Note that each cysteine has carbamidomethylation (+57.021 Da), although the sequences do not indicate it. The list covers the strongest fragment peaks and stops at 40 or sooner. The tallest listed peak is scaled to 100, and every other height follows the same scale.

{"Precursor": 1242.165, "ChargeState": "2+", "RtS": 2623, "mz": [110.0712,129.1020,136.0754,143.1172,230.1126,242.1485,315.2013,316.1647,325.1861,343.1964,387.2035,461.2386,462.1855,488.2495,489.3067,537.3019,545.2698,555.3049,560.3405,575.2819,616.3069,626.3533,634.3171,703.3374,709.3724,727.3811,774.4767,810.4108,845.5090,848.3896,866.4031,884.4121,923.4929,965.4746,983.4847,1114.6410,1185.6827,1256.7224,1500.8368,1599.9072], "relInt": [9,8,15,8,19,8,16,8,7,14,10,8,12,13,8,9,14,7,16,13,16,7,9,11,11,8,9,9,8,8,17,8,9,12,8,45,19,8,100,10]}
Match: TAGIYGASYVPFAAPATATIATLQK
ID confidence: confident
PTMs: none; Calculated mass: 2482.3108 Da; Matched intensity: 79%; Bond coverage: 12 of 24; Source protein: RNA-binding protein 47 (RBM47, A0AV96); Protein's organism: Homo sapiens; Measured neutral mass: 2482.315 Da; Residues the ladder does not order: T1-G3, Y5-A7, S8-Y9, P11-F12, P15-T17, T19-I20, T22-K25
Fragment annotation: y4 (489.3067), y5 (560.3405), y7 (774.4767), y8 (845.5090), y11 (1114.6410), y12 (1185.6827), y13 (1256.7224), y15 (1500.8368), y16 (1599.9072), b3 (230.1126), b4 (343.1964), b7 (634.3171), b9 (884.4121), b10 (983.4847), y1-H2O (129.1020), b4-H2O (325.1861), b5-H2O (488.2495), b6-H2O (545.2698), b7-H2O (616.3069), b8-H2O (703.3374), b9-H2O (866.4031), b10-H2O (965.4746), a4 (315.2013), int LQ (242.1485), int PFA (316.1647), int PFAA (387.2035), immonium Y (136.0754)

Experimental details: The sample comes from Homo sapiens. Recorded for this sample: run type: fraction series; strain: MHCC97H; material: cells; health: hepatocellular carcinoma; method: Q Exactive, data-dependent LC-MS/MS. Fragmentation used: HCD.